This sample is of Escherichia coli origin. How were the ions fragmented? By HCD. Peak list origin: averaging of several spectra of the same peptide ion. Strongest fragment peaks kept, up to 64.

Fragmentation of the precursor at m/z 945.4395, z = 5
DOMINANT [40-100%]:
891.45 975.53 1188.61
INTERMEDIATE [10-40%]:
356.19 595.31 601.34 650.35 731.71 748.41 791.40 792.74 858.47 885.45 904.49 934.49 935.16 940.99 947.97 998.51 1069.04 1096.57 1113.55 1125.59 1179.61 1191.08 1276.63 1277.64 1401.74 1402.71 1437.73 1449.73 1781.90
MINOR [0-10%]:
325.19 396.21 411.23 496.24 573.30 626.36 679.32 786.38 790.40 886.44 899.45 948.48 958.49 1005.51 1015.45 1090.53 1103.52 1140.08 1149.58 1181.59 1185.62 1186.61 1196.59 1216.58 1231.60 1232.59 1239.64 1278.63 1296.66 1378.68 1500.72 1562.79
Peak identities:
601.34	y6
748.41	y7
934.49	y8
1015.45	b9
1090.53	y21++
1149.58	y10
1277.64	y12
1278.63	y12 isotope
1378.68	y13
1449.73	y14
1562.79	y15
Call: Q[Gln->pyro-Glu]PEHSNPLEC[Carbamidomethyl]DTLC[Carbamidomethyl]FMGTTVVSGTAQAM[Oxidation]VIATGANTWFGQLAGR
Chance of being right: 0.35
Other candidates: Q[Gln->pyro-Glu]PEHSNPLEC[Carbamidomethyl]DTLC[Carbamidomethyl]FM[Oxidation]GTTVVSGTAQAMVIATGANTWFGQLAGR, probability 0.25
The fragments leave the site open.